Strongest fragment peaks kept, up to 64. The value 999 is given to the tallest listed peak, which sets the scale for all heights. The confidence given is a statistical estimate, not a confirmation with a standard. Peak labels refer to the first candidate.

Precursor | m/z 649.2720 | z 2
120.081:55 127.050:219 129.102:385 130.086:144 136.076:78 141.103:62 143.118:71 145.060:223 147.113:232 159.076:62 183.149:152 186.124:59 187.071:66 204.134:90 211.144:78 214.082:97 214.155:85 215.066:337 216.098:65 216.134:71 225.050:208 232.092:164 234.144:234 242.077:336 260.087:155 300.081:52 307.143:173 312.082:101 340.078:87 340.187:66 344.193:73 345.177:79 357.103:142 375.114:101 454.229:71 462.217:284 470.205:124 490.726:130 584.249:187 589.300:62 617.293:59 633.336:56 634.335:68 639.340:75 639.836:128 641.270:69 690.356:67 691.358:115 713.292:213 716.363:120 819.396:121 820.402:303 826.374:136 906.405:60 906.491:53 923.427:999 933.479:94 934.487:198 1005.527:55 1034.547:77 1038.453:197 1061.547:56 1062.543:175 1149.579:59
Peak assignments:
923.427  y7
129.102  y1-H2O
242.077  b2-H2O
462.217  y7^2+
147.113  y1
145.060  a1
713.292  y5
1038.453  y8
584.249  y4
307.143  y2
232.092  a2
260.087  b2
183.149  internal PL-CO
130.086  y1-NH3
357.103  b3-H2O
826.374  y6
470.205  y3
375.114  b3
211.144  internal PL
136.076  immonium Y
454.229  internal PLEN
340.187  internal PLE
906.405  y7-NH3
617.293  internal PLENY
Putative peptide: [+57.0215]-DSDPLENYC[+57.0215]K - fair, 65%; D[+57.0215]SDPLENYC[+57.0215]K - speculative, 10%
The site of the modification is ambiguous.
Measured neutral mass: 1296.529 Da

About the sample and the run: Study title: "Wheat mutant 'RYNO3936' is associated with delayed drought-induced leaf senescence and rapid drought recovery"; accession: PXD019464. This sample is of Triticum aestivum origin. Leaf TCA/acetone protein extraction, reduction, MMTS alkylation, trypsin digestion, C18 stage-tip cleanup, iTRAQ labelling, LC-MS/MS on Orbitrap Fusion. The sample: material: leaf. The digesting enzyme was trypsin. The measurements were made on Orbitrap Fusion.